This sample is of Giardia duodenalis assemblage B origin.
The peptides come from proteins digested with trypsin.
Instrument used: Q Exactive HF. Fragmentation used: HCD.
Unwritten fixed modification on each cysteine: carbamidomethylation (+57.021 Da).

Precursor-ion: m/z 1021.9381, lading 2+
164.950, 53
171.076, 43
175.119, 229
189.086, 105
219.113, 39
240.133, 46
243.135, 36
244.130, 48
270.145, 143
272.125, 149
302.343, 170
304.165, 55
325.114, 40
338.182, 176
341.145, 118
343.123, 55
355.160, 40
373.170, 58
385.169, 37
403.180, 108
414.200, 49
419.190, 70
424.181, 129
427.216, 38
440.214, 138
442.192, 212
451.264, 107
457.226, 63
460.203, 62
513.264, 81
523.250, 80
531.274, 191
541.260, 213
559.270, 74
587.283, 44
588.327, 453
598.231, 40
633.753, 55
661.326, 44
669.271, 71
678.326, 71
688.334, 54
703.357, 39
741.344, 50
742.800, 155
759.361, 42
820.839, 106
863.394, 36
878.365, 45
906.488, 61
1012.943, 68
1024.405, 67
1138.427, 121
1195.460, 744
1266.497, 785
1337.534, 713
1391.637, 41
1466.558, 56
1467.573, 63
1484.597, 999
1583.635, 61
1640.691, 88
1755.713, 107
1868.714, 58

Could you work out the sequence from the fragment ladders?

At charge 2+, a precursor m/z of 1021.9381 gives a neutral mass of 2041.862 Da.

We read the y series from the C-terminus, starting from water plus a proton (19.018):
y1 175.119: +156.101 = R
y2 338.182: +163.063 = Y
y3 451.264: +113.082 = L/I
y4 588.327: +137.063 = H
y5 703.357: +115.030 = D
y6 863.394: +160.037 = C(+57.02)
y(n) 1195.460: +332.066 = residues left unassigned
y(n) 1266.497: +71.037 = A
y(n) 1337.534: +71.037 = A
y(n) 1484.597: +147.063 = F
y(n) 1640.691: +156.094 = possibly R, or G + V (order not shown)
y(n) 1755.713: +115.022 = D
From: last y ion; to: whole peptide (MH+); difference: 287.16 = possibly M + R (order not shown)

In the b series, reading runs from the N-terminus and begins at a proton (1.007):
b2 189.086: +188.079 = possibly G + M, or S + T (order not shown)
b4 403.180: +214.094 = possibly D + V (order not shown)
b5 460.203: +57.023 = G
b6 559.270: +99.067 = V

Given the precursor mass, the b ion at 189.086 and the y ion at 1755.713 break bonds that are 99.08 apart: V

What the steps support is [gap 188.079]VDGVFAA[gap 332.066]CDHLYR; they leave the rest open. Any L could be I.

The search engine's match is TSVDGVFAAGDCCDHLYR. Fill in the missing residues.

188.079 Da is TS, whose residues add up to 188.080.
332.066 Da is GDC[+57.0215], whose residues add up to 332.079.
The whole peptide comes to 2041.862 Da, against 2041.862 measured.

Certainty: confident
What each peak is:
1484.597 y12
1266.497 y10
1195.460 y9
1337.534 y11
588.327 y4
175.119 y1
541.260 b6-H2O
442.192 b5-H2O
531.274 a6
338.182 y2
742.800 y12 2+
272.125 int(VDG)
270.145 b3-H2O
1138.427 y8
403.180 b4
451.264 y3
1755.713 y15
820.839 y14 2+
189.086 b2
1640.691 y14
559.270 b6
669.271 y11 2+
419.190 int(DGVF)
1012.943 precursor-H2O 2+
1467.573 y12-NH3
460.203 b5
633.753 y10 2+
304.165 int(GVF)
688.334 b7-H2O
878.365 y15 2+
171.076 b2-H2O
759.361 b8-H2O
598.231 y9 2+
703.357 y5
219.113 int(FA)
385.169 b4-H2O
863.394 y6